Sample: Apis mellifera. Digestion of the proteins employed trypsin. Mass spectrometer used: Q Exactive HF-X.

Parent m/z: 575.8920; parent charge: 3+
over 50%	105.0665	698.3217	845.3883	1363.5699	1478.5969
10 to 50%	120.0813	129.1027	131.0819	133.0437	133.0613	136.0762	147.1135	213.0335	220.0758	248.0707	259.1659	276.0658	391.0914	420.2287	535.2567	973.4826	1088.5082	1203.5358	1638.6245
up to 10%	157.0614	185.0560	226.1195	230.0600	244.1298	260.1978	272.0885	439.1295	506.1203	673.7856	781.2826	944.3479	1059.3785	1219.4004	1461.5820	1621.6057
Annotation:
immonium F 120.0813
y1-H2O 129.1027
immonium C(cam) 133.0437
immonium Y 136.0762
y1 147.1135
a2 220.0758
b2-H2O 230.0600
int(DK) 244.1298
b2 248.0707
y2 260.1978
int(C(+57.02)D) 276.0658
int(DC(+57.02)D) 391.0914
y3 420.2287
int(YDC(+57.02)) 439.1295
int(DC(+57.02)DD) 506.1203
y4 535.2567
y5 698.3217
b12-H2O²⁺ 781.2826
y6 845.3883
y7 973.4826
y8 1088.5082
y9 1203.5358
y10 1363.5699
y11-NH3 1461.5820
y11 1478.5969
y12-NH3 1621.6057
y12 1638.6245
Possible sequences:
- SC(+57.02)DC(+57.02)DDKFYDC(+57.02)LK [99%]
Monoisotopic mass: 1724.6480 Da; Precursor error: +3.5 ppm; Explained intensity: 78%; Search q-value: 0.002; Precursor neutral mass: 1724.654 Da; Peptide ends: one end was not made by the enzyme